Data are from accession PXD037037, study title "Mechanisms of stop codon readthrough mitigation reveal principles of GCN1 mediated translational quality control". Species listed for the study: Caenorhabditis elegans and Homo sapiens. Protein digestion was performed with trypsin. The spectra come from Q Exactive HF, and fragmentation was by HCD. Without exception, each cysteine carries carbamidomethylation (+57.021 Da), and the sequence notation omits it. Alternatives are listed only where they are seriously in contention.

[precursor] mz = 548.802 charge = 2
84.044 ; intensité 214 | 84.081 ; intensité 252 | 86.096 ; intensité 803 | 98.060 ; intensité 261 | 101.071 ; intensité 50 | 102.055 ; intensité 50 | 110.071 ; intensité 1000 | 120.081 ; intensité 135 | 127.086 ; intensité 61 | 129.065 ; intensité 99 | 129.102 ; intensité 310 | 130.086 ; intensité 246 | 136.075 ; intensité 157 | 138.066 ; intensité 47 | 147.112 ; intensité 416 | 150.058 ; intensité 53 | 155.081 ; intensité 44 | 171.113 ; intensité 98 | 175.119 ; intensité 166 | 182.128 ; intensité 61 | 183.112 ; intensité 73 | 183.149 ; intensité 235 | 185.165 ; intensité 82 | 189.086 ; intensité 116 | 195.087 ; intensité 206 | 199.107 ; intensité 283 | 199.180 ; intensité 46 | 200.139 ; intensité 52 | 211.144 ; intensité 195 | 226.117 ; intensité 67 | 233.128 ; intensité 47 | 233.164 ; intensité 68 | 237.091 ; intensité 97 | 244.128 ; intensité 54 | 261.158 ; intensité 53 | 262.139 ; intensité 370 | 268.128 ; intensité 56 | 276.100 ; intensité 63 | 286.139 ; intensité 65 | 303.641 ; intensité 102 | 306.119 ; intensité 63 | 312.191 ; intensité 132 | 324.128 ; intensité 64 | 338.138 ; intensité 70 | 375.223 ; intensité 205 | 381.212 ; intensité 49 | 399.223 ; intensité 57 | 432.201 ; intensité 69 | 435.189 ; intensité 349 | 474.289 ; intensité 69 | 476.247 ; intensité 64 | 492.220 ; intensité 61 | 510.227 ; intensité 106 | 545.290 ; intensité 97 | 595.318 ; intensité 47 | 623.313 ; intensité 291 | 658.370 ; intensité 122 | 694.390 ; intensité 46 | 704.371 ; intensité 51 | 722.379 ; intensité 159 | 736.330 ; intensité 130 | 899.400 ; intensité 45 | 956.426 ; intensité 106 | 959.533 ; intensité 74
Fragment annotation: y1 +K = 147.112, y2 +D = 262.139, y3 +L = 375.223, y4 +V = 474.289, y9 = 959.533, b2 +HG = 195.087, b3 +E = 324.128, b5 +SV = 510.227, b6 +L = 623.313, b7 +V = 722.379, y1-H2O = 129.102, y1-NH3 = 130.086, y2-H2O = 244.128, b3-H2O = 306.119, b5-H2O = 492.220, b7-H2O = 704.371, a6 = 595.318, a7 = 694.390, E-H2O immonium = 84.044, K-NH3 immonium = 84.081, L/I immonium = 86.096, E immonium = 102.055, H immonium = 110.071
Best candidate: HGESVLVLDK, 99%
Modifications: none
Elemental formula: C48H81N13O16
Matched intensity: 55%
Bonds covered: 8 of 9
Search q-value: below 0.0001
Source protein: Exostosin-2 (EXT2, Q93063)
Protein positions: 276-285
Organism: Homo sapiens
Precursor neutral mass: 1095.589 Da